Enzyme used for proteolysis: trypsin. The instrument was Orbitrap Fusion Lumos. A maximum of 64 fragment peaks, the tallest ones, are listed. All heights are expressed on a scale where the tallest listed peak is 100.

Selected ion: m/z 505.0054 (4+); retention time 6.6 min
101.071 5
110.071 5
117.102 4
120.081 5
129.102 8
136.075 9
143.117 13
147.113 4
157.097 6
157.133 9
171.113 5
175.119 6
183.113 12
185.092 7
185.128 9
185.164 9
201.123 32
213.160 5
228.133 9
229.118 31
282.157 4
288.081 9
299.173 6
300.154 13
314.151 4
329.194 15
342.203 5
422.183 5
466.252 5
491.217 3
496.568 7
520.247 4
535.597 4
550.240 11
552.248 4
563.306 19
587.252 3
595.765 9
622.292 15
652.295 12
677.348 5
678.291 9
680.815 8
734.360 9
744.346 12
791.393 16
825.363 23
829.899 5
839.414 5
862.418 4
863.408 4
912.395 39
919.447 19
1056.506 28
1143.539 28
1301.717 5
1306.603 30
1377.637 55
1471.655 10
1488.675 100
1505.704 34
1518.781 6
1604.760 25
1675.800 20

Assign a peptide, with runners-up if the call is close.
LDLAVQAYSHQNNPHGPR
Reliability: 0.99

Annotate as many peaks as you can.
101.071: Imm-Q
110.071: Imm-H
136.075: Imm-Y
143.117: int AV-CO
157.133: int LA-CO
171.113: int AV
175.119: y1
185.128: int LA
201.123: a2
228.133: int VQ
229.118: b2
282.157: y5^2
299.173: int AVQ
300.154: int DLA
329.194: y3
342.203: b3
466.252: y4
520.247: y9-NH3^2
535.597: y14^3
563.306: y5
677.348: y6
680.815: y12-NH3^2
744.346: y13-H2O^2
791.393: y7
829.899: y15-NH3^2
919.447: y8
1056.506: y9
1143.539: y10
1306.603: y11
1377.637: y12
1488.675: y13-NH3
1505.704: y13
1604.760: y14
1675.800: y15

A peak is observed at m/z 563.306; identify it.
The peak at m/z 563.306 is the ion y5, which here means the last 5 residues (PHGPR), charge 1+.

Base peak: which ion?
For m/z 1488.675, the assignment is y13-NH3: the last 13 residues (QAYSHQNNPHGPR), charge 1+ after loss of ammonia.

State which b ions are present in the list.
b2 and b3.